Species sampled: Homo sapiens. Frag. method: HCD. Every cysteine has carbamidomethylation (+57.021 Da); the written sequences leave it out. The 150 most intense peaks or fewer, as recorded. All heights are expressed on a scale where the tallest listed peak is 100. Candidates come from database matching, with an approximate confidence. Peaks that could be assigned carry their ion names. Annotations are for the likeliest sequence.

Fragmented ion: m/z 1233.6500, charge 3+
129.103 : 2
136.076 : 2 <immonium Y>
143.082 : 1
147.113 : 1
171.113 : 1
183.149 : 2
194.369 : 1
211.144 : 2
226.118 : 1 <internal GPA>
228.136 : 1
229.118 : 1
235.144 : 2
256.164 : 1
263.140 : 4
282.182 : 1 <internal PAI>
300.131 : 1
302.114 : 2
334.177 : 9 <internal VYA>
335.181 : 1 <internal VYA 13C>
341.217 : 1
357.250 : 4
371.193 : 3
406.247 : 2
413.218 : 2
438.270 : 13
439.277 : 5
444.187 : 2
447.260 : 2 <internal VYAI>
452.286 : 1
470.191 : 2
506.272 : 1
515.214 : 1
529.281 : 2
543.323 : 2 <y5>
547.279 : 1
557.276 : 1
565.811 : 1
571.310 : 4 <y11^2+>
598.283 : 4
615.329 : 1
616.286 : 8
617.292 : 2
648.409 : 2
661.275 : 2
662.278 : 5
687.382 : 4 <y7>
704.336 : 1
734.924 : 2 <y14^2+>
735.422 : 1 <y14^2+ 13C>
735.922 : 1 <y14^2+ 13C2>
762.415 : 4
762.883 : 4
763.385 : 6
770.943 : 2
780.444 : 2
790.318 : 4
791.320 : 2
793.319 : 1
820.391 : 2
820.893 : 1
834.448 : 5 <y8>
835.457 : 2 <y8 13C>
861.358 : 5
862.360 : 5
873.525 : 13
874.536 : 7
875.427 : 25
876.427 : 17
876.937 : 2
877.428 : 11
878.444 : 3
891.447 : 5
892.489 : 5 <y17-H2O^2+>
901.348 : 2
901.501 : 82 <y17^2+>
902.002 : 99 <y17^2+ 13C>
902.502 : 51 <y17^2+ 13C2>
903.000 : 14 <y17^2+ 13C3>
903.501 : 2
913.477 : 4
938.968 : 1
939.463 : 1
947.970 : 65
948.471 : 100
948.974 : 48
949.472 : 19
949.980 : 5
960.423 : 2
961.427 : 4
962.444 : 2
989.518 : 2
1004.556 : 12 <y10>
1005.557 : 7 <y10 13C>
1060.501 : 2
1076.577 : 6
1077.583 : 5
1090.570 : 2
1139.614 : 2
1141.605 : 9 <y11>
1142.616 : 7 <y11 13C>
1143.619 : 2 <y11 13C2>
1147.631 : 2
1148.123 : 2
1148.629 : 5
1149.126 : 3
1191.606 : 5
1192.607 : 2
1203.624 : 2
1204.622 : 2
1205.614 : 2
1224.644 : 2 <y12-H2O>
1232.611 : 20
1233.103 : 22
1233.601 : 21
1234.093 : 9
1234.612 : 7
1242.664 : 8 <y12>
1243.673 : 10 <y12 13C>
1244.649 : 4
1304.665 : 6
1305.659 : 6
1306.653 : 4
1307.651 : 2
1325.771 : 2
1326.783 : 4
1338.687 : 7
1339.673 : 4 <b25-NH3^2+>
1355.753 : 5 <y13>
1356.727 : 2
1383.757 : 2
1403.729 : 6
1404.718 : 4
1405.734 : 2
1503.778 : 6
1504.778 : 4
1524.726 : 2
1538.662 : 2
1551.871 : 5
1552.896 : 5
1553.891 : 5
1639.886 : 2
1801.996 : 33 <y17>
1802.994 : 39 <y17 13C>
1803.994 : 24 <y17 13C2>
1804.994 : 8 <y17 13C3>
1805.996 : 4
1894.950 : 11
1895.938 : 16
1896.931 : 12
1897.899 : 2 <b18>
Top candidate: [+42.0106]-CGTICHAADKLLSAGATKVYAILTHGIFSGPAISR
Confidence: good, 90%
Calculated mass: 3697.9073 Da | Mass error: +5.7 ppm | Matched intensity: 39% | Bond coverage: 9 of 34 | Source protein: Ribose-phosphate pyrophosphokinase 2 (PRPS2, P11908) | Taxon: Homo sapiens | Precursor neutral mass: 3697.928 Da